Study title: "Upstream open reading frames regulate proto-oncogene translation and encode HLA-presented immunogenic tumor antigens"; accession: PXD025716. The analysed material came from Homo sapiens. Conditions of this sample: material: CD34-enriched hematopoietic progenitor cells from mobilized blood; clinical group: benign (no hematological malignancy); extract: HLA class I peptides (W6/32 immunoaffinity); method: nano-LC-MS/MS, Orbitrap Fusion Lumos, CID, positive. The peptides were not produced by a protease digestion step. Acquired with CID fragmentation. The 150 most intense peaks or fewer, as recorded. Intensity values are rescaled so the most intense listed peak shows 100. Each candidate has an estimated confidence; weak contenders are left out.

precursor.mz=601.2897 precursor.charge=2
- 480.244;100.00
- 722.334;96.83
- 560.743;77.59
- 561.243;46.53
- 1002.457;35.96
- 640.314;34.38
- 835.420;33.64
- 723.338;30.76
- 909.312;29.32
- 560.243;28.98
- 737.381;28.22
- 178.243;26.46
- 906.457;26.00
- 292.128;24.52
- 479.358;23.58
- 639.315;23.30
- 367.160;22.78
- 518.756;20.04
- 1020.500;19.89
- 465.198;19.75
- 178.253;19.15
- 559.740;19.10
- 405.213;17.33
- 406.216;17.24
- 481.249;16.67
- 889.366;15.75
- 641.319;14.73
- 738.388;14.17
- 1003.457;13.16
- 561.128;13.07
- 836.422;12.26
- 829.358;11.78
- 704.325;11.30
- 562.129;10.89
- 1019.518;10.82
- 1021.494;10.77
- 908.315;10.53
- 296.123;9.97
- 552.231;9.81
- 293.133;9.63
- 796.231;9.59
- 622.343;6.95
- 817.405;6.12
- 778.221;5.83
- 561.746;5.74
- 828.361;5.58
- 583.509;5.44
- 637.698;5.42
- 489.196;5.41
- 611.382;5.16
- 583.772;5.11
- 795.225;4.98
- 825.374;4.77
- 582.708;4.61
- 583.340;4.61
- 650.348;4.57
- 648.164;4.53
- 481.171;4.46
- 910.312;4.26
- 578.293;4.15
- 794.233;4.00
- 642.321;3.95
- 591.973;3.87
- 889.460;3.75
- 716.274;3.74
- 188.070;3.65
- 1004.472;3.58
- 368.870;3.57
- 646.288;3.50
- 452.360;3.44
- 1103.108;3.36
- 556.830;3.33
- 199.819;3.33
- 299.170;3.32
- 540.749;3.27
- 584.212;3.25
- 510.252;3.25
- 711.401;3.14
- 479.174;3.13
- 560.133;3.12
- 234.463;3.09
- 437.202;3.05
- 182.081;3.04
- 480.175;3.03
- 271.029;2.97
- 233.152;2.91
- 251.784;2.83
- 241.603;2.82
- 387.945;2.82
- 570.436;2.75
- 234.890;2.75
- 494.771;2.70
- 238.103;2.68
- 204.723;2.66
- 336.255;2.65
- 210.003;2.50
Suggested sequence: YSDVSGLLANY
P(correct): 99%
Monoisotopic mass: 1200.5663 Da; Precursor error: -1.2 ppm; Backbone bonds with an ion: 6 of 10; Protein: INO80 complex subunit C (INO80C, Q6PI98); Protein's organism: Homo sapiens; Measured neutral mass: 1200.565 Da; Residues whose order the peaks leave open: Y1-V4, G6-L7
Fragment ions: 182.08 y1, 296.12 y2, 299.17 int. LAN, 367.16 y3, 437.20 a4, 465.20 b4, 480.24 y4, 481.25 y4 13C, 552.23 b5, 650.35 y6, 704.33 b7-H2O, 722.33 b7, 723.34 b7 13C, 737.38 y7, 738.39 y7 13C, 817.41 b8-H2O, 835.42 b8, 836.42 b8 13C, 906.46 b9, 1020.50 b10